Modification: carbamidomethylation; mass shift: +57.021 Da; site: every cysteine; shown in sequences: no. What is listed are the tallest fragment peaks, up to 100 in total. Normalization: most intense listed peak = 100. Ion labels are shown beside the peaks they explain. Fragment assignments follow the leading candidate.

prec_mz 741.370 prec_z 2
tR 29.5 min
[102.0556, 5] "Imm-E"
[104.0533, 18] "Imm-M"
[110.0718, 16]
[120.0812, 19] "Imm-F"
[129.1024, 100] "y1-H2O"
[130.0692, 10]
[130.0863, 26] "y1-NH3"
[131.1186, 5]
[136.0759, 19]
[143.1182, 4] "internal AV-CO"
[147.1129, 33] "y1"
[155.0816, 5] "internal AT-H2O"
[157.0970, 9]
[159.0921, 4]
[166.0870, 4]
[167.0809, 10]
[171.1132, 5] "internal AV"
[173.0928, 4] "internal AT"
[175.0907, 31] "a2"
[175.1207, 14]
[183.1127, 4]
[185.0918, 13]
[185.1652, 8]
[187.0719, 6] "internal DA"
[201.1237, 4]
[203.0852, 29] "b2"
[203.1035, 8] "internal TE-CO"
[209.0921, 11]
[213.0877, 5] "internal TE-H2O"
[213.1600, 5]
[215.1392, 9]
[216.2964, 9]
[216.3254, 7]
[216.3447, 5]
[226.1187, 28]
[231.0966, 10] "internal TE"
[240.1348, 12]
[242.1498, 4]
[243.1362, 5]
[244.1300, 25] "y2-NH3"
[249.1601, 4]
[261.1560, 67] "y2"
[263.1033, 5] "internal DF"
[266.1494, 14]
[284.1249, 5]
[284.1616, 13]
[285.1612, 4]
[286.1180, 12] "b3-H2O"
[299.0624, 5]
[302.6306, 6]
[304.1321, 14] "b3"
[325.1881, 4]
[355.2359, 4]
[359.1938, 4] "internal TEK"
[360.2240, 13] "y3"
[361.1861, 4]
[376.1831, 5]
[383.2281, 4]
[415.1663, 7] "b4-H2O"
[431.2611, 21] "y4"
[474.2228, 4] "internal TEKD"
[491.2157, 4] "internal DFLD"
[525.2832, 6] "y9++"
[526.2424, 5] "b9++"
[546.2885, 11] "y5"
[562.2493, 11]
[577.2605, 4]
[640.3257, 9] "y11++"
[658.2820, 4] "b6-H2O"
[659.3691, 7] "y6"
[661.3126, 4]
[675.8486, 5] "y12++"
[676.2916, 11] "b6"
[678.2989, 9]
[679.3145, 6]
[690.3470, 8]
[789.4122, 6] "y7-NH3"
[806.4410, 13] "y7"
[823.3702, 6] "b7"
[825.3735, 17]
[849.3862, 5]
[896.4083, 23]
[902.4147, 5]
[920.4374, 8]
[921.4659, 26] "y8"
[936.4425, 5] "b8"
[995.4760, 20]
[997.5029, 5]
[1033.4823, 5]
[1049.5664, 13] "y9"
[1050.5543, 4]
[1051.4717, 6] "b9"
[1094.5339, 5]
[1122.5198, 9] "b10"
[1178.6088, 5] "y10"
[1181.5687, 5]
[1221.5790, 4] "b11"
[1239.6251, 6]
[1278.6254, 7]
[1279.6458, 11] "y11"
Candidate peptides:
* MATEKDFLDAVNK (confidence 99%)
Backbone bonds with an ion: 12 of 12 | From protein: 26S proteasome regulatory subunit 7 (EmuJ_000119000, A0A087VYW8) | Position in protein: 402-414 | Organism: Echinococcus multilocularis | Measured neutral mass: 1480.725 Da

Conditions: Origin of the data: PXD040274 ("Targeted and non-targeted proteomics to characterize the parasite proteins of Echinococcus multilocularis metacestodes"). The biological material was derived from Echinococcus multilocularis. The sample: material: metacestode vesicle tissue; method: nanoLC C18, Q Exactive, data-dependent label-free. Digestion of the proteins employed trypsin. The method of fragmentation was HCD.